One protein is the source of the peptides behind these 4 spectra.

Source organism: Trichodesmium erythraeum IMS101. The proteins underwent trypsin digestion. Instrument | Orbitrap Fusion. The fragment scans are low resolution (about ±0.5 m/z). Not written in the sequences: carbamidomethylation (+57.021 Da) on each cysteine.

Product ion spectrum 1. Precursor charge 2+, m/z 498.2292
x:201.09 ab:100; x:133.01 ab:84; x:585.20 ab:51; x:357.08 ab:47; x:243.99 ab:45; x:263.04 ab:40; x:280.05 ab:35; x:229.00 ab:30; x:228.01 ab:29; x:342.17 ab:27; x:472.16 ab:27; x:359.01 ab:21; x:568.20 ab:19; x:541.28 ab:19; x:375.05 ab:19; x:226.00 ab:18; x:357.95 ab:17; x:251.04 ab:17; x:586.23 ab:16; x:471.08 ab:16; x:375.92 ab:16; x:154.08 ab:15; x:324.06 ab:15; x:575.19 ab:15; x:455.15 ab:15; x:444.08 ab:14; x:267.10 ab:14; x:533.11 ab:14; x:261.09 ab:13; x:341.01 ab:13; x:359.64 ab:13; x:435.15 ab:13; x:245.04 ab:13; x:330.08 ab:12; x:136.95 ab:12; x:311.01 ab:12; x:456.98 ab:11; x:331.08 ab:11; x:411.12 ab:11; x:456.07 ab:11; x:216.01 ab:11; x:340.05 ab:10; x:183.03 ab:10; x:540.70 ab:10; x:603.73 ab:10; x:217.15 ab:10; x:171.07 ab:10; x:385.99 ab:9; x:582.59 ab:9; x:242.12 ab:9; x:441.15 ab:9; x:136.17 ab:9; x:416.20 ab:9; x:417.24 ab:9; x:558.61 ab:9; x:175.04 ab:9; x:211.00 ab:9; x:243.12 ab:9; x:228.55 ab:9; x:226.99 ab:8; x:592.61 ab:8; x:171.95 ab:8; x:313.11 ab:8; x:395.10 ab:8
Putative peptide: DLINEMFN, 99%
Assigned peaks: 201.09 is a(2); 133.01 is y(1); 585.20 is b(5); 263.04 is y(2)-NH3; 280.05 is y(2); 229.00 is b(2); 342.17 is b(3); 568.20 is b(5)-NH3; 586.23 is b(5) M+1; 324.06 is b(3)-H2O; 411.12 is y(3); 211.00 is b(2)-H2O

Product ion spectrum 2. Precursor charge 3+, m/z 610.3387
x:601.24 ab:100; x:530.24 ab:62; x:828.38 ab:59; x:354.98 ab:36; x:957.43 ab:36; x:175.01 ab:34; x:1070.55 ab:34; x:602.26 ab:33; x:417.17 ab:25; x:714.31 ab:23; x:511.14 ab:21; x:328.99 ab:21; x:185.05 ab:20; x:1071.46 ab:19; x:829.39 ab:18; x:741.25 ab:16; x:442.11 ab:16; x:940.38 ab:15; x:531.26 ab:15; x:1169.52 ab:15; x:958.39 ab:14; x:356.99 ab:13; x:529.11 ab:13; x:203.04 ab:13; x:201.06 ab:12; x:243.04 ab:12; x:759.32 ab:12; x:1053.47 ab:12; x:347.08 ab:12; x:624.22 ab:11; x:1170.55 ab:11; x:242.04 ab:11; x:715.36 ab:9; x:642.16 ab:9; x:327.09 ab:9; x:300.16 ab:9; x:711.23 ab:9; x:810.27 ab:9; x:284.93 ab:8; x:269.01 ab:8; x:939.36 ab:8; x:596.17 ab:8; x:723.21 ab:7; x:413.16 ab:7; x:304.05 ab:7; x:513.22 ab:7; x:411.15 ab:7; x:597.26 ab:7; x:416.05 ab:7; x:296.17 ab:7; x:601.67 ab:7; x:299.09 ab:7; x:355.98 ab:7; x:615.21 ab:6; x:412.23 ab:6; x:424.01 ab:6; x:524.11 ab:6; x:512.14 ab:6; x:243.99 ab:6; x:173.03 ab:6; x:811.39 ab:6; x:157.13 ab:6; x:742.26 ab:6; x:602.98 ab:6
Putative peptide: DSGSISLVLENLALLER, 99%
Assigned peaks: 601.24 is y(5); 530.24 is y(4); 828.38 is y(7); 957.43 is y(8); 175.01 is y(1); 1070.55 is y(9); 417.17 is y(3); 714.31 is y(6); 328.99 is b(4)-H2O; 185.05 is b(2)-H2O; 1071.46 is y(9) M+1; 829.39 is y(7) M+1; 741.25 is b(8)-H2O; 442.11 is b(5)-H2O; 940.38 is y(8)-NH3; 531.26 is y(4) M+1; 1169.52 is y(10); 958.39 is y(8) M+1; 529.11 is b(6)-H2O; 203.04 is b(2); 759.32 is b(8); 1053.47 is y(9)-NH3; 347.08 is b(4); 1170.55 is y(10) M+1; 242.04 is b(3)-H2O; 715.36 is y(6) M+1; 642.16 is b(7)-H2O or y(11)²⁺; 304.05 is y(2); 513.22 is y(4)-NH3; 742.26 is b(8)-H2O M+1

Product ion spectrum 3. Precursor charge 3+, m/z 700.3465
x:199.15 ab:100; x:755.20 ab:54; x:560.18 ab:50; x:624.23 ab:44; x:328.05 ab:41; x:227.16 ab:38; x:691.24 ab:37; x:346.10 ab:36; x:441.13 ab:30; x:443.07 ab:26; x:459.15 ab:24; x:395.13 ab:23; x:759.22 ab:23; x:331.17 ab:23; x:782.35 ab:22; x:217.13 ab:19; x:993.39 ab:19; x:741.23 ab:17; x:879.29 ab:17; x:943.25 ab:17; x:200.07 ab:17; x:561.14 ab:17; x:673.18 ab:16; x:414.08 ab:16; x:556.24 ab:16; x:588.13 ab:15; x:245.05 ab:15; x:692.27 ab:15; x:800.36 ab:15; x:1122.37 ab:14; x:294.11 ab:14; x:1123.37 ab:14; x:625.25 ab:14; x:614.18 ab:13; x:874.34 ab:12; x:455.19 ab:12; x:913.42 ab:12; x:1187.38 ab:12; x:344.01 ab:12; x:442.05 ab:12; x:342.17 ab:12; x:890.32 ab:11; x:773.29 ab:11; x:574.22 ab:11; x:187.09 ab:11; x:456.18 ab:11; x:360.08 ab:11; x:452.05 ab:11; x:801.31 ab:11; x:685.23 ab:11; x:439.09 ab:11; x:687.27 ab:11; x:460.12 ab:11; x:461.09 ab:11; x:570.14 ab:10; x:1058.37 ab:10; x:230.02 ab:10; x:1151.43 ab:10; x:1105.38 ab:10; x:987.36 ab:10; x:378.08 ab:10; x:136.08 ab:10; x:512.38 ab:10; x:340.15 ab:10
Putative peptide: LILDPFTIENGMMTQTM(ox)K, 99%
Assigned peaks: 199.15 is a(2); 755.20 is y(6); 624.23 is y(5); 227.16 is b(2); 395.13 is y(3); 782.35 is b(7)-H2O; 993.39 is y(17)²⁺; 943.25 is y(8); 800.36 is b(7); 294.11 is y(2); 625.25 is y(5) M+1; 455.19 is b(4); 913.42 is b(8); 378.08 is y(3)-NH3 or y(6)²⁺; 340.15 is b(3)

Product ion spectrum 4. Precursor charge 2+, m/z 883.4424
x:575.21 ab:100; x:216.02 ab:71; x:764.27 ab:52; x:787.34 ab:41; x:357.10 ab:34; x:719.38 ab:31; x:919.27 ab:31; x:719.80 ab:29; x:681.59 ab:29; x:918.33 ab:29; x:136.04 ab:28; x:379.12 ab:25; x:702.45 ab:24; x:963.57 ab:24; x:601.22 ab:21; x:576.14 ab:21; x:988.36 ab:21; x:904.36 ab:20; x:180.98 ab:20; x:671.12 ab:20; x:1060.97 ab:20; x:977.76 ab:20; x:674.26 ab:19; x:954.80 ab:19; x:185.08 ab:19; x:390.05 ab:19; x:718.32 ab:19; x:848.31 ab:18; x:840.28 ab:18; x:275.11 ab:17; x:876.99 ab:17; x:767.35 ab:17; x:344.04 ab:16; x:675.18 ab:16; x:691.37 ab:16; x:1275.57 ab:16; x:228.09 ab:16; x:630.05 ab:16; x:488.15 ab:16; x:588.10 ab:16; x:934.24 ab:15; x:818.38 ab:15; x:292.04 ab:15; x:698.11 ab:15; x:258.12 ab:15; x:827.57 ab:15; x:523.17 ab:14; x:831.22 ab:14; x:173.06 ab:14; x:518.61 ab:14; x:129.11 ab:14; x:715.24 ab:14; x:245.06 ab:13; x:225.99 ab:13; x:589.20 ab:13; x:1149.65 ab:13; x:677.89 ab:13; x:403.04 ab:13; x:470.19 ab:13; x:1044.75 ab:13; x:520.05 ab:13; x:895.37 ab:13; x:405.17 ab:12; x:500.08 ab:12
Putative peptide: SQYIDQIMLVGQDQK, 99%
Assigned peaks: 575.21 is y(5); 216.02 is b(2); 787.34 is y(7); 918.33 is y(8); 136.04 is imm(Y); 379.12 is b(3); 576.14 is y(5) M+1; 674.26 is y(6); 390.05 is y(3); 718.32 is b(6)-NH3; 848.31 is b(7); 275.11 is y(2); 258.12 is y(2)-NH3

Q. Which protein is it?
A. AMP-dependent synthetase and ligase (Tery_1829, Q114I9).

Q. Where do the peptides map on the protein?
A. DSGSISLVLENLALLER (140-156), SQYIDQIMLVGQDQK (542-556), LILDPFTIENGMMTQTMK (621-638), DLINEMFN (650-657).

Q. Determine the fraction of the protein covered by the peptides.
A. Covered residues: 58/657 (9%).